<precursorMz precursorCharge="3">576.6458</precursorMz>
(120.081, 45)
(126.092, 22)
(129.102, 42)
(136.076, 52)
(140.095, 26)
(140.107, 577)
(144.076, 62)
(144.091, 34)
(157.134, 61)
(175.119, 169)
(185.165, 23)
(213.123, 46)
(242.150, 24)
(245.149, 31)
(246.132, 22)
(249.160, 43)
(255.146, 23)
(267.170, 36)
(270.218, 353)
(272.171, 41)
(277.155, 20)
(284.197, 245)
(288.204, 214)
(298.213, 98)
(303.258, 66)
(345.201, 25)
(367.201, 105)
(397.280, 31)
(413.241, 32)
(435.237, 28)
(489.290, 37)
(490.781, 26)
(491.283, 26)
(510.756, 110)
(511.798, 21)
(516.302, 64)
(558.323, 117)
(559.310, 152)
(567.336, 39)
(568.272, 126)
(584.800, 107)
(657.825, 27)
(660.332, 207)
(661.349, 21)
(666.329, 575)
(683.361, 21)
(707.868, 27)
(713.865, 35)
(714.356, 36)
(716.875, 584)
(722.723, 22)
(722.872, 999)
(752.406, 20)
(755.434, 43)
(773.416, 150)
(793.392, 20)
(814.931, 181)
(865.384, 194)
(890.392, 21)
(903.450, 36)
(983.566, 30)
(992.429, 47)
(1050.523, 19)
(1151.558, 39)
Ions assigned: immonium F = 120.081 | immonium Y = 136.076 | y_1 = 175.119 | internal IY-CO = 249.160 | y_2-NH3 = 255.146 | b_2-NH3 = 267.170 | internal K[+56.0262]I-CO = 270.218 | y_2 = 272.171 | internal IY = 277.155 | b_2 = 284.197 | internal K[+56.0262]I = 298.213 | b_3 = 397.280 | y_3 = 435.237 | y_9^2 = 584.800 | y_10-NH3^2 = 657.825 | y_5-NH3 = 661.349 | y_10^2 = 666.329 | y_11-H2O^2 = 713.865 | y_11-NH3^2 = 714.356 | y_11^2 = 722.872 | y_12^2 = 814.931 | y_7-NH3 = 903.450 | y_8-NH3 = 1050.523 | y_9-NH3 = 1151.558
Best match: VK[+56.0262]IYTFNQSRYPR
ID confidence: 90%
Lower-ranked matches: none found
PTMs: propionylation on K2
Elemental formula: C80H122N22O21
Calculated monoisotopic mass: 1726.9155 Da
Share of listed intensity explained: 48%
Order not shown by the fragments: T5-R10

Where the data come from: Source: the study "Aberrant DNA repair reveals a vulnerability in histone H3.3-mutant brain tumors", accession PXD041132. Species sampled: Homo sapiens. Total extracts run on SDS-PAGE; histone and SNAP-H3.3 bands excised, propionylated, trypsin digested, C8 StageTip cleaned; C18 nanoLC 50-min gradient, Q Exactive HF DDA top10. Recorded for this sample: strain: U2OS; material: cells (histone gel bands from total extract). The proteins were cleaved with trypsin. The mass spectrometer used was Q Exactive HF, with HCD as the fragmentation method.